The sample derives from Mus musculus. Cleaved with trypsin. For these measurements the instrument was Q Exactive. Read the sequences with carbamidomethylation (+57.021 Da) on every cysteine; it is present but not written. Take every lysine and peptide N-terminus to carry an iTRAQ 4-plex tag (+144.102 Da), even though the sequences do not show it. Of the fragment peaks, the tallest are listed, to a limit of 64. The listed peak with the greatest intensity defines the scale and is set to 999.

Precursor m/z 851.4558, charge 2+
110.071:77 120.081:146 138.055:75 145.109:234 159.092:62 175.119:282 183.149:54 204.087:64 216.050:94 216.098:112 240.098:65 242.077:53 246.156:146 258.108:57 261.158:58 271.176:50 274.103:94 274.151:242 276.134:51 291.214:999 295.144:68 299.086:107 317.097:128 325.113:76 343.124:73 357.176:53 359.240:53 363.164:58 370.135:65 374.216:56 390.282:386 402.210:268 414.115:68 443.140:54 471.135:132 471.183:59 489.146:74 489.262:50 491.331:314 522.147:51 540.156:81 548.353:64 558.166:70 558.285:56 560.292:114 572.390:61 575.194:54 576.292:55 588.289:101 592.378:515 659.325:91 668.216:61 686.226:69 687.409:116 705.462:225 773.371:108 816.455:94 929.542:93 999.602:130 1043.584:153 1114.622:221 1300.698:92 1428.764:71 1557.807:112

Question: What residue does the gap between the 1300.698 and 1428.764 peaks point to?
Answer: Gap: 128.066 | Match: glutamine (Q) | Residue mass: 128.059

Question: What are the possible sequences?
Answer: EQWANLEQLSAIR
Confidence: 0.99
Lower-ranked matches: none close

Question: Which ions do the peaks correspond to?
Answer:
175.12  y1
359.24  y3
687.41  y6
816.46  y7
929.54  y8
1043.58  y9
1114.62  y10
1300.70  y11
1428.76  y12
274.15  b1
402.21  b2
588.29  b3
659.33  b4
773.37  b5
271.18  y2-NH3
246.16  a1
374.22  a2
560.29  a3
357.18  int. NLE
159.09  imm W
145.11  tag ion